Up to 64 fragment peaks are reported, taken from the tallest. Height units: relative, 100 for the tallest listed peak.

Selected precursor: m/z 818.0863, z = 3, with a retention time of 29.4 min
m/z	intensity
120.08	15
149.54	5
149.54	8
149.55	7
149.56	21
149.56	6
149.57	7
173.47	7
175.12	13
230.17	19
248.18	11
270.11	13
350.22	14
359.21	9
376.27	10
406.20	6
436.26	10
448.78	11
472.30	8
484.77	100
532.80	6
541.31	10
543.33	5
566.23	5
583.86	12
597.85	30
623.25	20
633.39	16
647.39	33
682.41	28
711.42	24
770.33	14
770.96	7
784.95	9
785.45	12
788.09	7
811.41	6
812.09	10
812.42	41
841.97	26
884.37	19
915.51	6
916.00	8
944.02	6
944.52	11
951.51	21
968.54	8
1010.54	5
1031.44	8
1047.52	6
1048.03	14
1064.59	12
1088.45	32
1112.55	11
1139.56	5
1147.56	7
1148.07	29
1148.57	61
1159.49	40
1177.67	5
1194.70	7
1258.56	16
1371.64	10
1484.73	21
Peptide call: [+229.1629]-EIARPGDILVAGFNFGC[+57.0215]GSSR (confidence 99%)
PTMs: a TMT 6/10/11-plex tag on the N-terminus and carbamidomethylation on C17
Formula: C104[13C]4H171N30[15N]O32S
Matched intensity: 73%
Cleavages seen: 16 of 20
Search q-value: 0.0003
Source protein: Homoaconitase, mitochondrial (CTHT_0069590, G0SHD0)
Position in protein: 654-674
Protein's organism: Chaetomium thermophilum
Neutral mass: 2451.237 Da
Residues the ladder does not order: P5-D7, G18-S20
Ion assignments: 175.12 is y1 | 406.20 is y4 | 566.23 is y5 | 623.25 is y6 | 770.33 is y7 | 884.37 is y8 | 1031.44 is y9 | 1088.45 is y10 | 1159.49 is y11 | 1258.56 is y12 | 1371.64 is y13 | 1484.73 is y14 | 1047.52 is y20++ | 359.21 is b1 | 472.30 is b2 | 543.33 is b3 | 350.22 is b4++ | 968.54 is b7 | 484.77 is b7++ | 541.31 is b8++ | 1194.70 is b9 | 597.85 is b9++ | 647.39 is b10++ | 711.42 is b12++ | 784.95 is b13++ | 841.97 is b14++ | 915.51 is b15++ | 944.02 is b16++ | 682.41 is b4-NH3 | 951.51 is b7-NH3 | 1064.59 is b8-NH3 | 532.80 is b8-NH3++ | 1177.67 is b9-NH3 | 812.09 is parent-H2O+++ | 812.42 is parent-NH3+++ | 270.11 is int. PGD | 120.08 is immonium F | 230.17 is intact tag | 785.45 is b13++ M+1 | 916.00 is b15++ M+1 | 944.52 is b16++ M+1 | 1048.03 is y20++ M+1

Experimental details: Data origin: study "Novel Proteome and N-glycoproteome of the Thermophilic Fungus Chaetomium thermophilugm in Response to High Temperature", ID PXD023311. This one is from Thermochaetoides thermophila. Experimental condition: strain: CGMCC 3.17990; material: mycelium; medium: CCM medium; time: 3 days growth; temperature: 30, 50 and 55 °C mixed in one TMT set; fraction: 6. The digestion used trypsin. Peptides were fragmented with HCD and the spectra were recorded on Q Exactive Plus.